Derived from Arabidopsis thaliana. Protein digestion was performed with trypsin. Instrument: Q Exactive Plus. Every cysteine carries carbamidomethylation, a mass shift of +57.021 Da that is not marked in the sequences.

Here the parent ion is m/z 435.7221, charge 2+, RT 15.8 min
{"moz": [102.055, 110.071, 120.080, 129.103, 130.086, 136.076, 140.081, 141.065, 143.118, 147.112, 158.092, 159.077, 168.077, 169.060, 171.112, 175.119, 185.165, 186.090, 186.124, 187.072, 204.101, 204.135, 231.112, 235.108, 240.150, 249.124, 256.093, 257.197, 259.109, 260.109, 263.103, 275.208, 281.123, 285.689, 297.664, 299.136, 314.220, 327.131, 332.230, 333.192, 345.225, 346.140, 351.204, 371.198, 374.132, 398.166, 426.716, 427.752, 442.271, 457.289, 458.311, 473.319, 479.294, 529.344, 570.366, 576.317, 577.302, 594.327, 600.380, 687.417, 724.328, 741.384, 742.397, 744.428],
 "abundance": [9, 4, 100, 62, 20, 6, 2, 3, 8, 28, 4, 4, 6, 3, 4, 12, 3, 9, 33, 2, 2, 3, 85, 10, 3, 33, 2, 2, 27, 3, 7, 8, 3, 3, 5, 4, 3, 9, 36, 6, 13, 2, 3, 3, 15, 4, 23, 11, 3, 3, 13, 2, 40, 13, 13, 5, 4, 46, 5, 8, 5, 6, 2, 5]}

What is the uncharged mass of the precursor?
A neutral mass of 869.430 Da follows from (m/z − 1.00728) × 2.

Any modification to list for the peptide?
Nope.

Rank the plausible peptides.
1. EFDFGKK (99%)

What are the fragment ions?
102.055 [a_1], 120.080 [imm(F)], 129.103 [y_1-H2O], 130.086 [y_1-NH3], 147.112 [y_1], 186.124 [int(GK)], 235.108 [int(FD-CO)], 240.150 [y_4++], 249.124 [a_2], 257.197 [y_2-H2O], 259.109 [b_2-H2O], 263.103 [int(FD)], 275.208 [y_2], 297.664 [y_5++], 314.220 [y_3-H2O], 332.230 [y_3], 333.192 [int(FGK)], 371.198 [y_6++], 374.132 [b_3-H2O], 426.716 [p-H2O++], 479.294 [y_4], 576.317 [y_5-H2O], 577.302 [y_5-NH3], 594.327 [y_5], 724.328 [b_6], 741.384 [y_6]

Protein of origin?
Chloroplast stem-loop binding protein of 41 kDa b, chloroplastic (CSP41B, Q9SA52), residues 306 to 312; number of other genes with the same peptide: 1.

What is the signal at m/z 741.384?
For m/z 741.384, the assignment is y_6: the last 6 residues (FDFGKK), charge 1+.